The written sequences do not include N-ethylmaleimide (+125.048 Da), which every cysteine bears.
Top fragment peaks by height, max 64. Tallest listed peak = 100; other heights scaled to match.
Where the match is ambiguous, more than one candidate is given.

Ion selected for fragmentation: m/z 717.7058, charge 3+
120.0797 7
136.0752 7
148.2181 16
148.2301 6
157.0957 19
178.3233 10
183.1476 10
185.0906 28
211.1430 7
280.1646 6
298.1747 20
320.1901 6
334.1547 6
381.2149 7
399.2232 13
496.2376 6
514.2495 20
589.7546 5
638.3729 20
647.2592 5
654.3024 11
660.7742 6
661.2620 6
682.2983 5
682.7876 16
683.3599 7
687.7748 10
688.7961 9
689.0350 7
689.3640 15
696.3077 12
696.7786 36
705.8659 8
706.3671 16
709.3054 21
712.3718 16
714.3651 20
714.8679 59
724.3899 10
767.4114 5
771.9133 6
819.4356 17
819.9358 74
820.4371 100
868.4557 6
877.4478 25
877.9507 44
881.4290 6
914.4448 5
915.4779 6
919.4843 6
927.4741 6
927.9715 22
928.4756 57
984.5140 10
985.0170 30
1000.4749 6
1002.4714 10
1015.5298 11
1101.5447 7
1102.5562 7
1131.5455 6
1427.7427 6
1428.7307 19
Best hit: SPLTDPLPSIDTFEPTHRK
Match confidence: probable
Mods: none
Molecular formula: C96H151N25O31
Calculated mass: 2150.1008 Da
Intensity explained: 24%
Bond coverage: 8 of 18
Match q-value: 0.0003
Peak annotations: 638.3729 = y5; 767.4114 = y6; 1015.5298 = y8; 1427.7427 = y12; 714.3651 = y12^2; 819.4356 = y14^2; 927.4741 = y16^2; 185.0906 = b2; 298.1747 = b3; 399.2232 = b4; 514.2495 = b5; 724.3899 = b7; 280.1646 = b3-H2O; 381.2149 = b4-H2O; 496.2376 = b5-H2O; 706.3671 = b7-H2O; 157.0957 = a2; 120.0797 = Imm-F

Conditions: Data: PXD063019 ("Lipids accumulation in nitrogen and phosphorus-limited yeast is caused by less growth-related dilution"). The study covers Yarrowia lipolytica and Rhodotorula toruloides. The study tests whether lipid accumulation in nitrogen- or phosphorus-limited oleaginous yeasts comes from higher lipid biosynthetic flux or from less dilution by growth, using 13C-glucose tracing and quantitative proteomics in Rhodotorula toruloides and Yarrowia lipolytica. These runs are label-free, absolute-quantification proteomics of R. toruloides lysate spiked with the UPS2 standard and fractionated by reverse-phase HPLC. Conditions of this sample: strain: IFO0880; material: cells; method: label-free data-dependent acquisition, Orbitrap Fusion Lumos. Digestion: trypsin. Ion dissociation was performed by HCD.